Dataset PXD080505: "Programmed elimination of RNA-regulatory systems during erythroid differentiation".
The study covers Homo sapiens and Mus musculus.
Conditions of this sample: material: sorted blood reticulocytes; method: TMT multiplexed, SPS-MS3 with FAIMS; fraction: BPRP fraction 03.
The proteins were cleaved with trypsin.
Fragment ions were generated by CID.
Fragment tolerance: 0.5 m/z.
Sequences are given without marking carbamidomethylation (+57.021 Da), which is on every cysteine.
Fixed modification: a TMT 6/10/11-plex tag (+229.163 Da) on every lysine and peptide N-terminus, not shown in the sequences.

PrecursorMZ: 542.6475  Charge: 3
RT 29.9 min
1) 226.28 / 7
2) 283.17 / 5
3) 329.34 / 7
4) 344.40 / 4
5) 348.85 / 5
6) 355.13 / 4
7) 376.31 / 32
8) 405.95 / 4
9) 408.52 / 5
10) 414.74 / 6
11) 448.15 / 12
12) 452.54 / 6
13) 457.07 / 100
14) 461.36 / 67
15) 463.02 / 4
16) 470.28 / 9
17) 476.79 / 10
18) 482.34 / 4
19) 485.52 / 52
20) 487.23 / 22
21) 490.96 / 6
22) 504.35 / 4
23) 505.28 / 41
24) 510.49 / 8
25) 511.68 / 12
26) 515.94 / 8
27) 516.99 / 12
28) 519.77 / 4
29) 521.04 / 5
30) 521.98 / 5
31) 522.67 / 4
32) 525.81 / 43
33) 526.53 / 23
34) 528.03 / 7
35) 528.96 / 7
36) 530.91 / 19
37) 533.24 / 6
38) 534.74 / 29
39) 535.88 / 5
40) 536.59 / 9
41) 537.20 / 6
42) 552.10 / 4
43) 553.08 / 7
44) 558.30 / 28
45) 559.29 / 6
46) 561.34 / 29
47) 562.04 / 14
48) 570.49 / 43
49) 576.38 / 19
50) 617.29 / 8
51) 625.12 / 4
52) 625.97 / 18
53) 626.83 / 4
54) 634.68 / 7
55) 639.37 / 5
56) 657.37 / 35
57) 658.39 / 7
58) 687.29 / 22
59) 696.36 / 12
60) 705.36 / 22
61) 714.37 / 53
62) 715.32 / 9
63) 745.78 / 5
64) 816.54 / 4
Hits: no peptide assigned
Precursor neutral mass: 1624.921 Da